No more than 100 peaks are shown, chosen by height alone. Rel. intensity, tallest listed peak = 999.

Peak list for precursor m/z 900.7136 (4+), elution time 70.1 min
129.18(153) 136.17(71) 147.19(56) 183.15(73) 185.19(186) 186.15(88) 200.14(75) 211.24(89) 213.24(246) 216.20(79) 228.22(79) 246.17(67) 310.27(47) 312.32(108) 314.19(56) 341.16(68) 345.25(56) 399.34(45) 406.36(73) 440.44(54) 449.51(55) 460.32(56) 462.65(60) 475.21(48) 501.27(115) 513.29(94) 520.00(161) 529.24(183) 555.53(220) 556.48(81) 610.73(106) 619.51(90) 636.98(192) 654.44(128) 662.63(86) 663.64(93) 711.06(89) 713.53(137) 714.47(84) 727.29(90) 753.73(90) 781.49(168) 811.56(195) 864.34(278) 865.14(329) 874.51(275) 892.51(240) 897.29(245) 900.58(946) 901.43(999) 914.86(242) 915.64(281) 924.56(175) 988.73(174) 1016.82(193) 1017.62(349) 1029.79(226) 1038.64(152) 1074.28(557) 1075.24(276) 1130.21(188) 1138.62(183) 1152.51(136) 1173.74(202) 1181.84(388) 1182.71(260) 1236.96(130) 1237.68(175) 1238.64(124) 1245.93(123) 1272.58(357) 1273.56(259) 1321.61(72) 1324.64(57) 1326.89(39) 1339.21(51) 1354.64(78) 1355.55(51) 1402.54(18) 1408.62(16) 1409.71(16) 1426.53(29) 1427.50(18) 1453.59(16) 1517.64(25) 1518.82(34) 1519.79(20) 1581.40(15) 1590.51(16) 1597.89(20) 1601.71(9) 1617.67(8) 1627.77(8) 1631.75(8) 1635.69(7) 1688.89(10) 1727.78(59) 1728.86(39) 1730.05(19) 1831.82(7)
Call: VLVKEGANINAQSQNGFTPLYMAAQENHIDVVK via the M+1 peak
Confidence in the match: weak
Alternatives: VLVKEGANINAQSQN[Deamidated]GFTPLYMAAQENHIDVVK [very weak]
Taxon: Mus musculus
Identified fragments (top candidate): 147.19 (y1); 246.17 (y2); 345.25 (y3); 460.32 (y4); 1152.51 (y10); 1354.64 (y12); 1517.64 (y13); 1727.78 (y15); 914.86 (y16^2+); 988.73 (y17^2+); 1016.82 (y18^2+); 1074.28 (y19^2+); 1181.84 (y21^2+); 1245.93 (y22^2+); 892.51 (y24^3+); 213.24 (b2); 312.32 (b3); 440.44 (b4); 314.19 (b6^2+); 811.56 (b8); 406.36 (b8^2+); 924.56 (b9); 462.65 (b9^2+); 1038.64 (b10); 520.00 (b10^2+); 555.53 (b11^2+); 1237.68 (b12); 619.51 (b12^2+); 1324.64 (b13); 727.29 (b14^2+); 129.18 (y1-H2O); 228.22 (y2-H2O); 185.19 (a2); 1272.58 (y23-H2O^2+ or y23-NH3^2+); 136.17 (immonium Y); 1238.64 (b12 isotope); 1355.55 (y12 isotope); 1728.86 (y15 isotope)

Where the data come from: Organism: Mus musculus. The sample: strain: Swiss; material: brain synaptic membrane fraction; time: postnatal day 15; extract: immunoprecipitation, on-bead tryptic digest. Digested with trypsin. The mass spectrometer used was Orbitrap Fusion Lumos, with HCD as the fragmentation method. Expect fragment mass errors of up to 0.5 m/z.